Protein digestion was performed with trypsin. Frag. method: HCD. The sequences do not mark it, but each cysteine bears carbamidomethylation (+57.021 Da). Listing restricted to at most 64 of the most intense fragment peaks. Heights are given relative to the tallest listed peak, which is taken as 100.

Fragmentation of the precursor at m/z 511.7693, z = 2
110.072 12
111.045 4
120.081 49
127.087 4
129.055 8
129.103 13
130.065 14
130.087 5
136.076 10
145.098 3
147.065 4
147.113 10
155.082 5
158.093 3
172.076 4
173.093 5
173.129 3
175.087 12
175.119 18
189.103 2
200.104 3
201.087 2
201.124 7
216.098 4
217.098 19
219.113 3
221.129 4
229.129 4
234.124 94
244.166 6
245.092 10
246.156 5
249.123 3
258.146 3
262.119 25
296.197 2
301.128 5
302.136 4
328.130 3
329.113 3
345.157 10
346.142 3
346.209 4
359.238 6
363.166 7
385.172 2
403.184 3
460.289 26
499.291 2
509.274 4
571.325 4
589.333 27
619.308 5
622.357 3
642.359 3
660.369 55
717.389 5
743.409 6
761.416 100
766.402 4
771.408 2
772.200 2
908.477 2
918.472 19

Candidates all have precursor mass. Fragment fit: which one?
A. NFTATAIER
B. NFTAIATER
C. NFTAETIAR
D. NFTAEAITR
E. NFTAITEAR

The answer is C.

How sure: 99%
Fragment ions: {"120.081": "immonium F", "145.098": "internal TA-CO", "155.082": "internal TA-H2O", "158.093": "y1-NH3", "173.093": "internal TA", "175.119": "y1", "201.087": "internal AE", "221.129": "internal FT-CO", "229.129": "y2-NH3", "234.124": "a2", "245.092": "b2-NH3", "246.156": "y2", "249.123": "internal FT", "262.119": "b2", "302.136": "internal TAE", "345.157": "b3-H2O", "346.142": "b3-NH3", "359.238": "y3", "363.166": "b3", "403.184": "internal TAET", "460.289": "y4", "571.325": "y5-H2O", "589.333": "y5", "642.359": "y6-H2O", "660.369": "y6", "743.409": "y7-H2O", "761.416": "y7", "908.477": "y8"}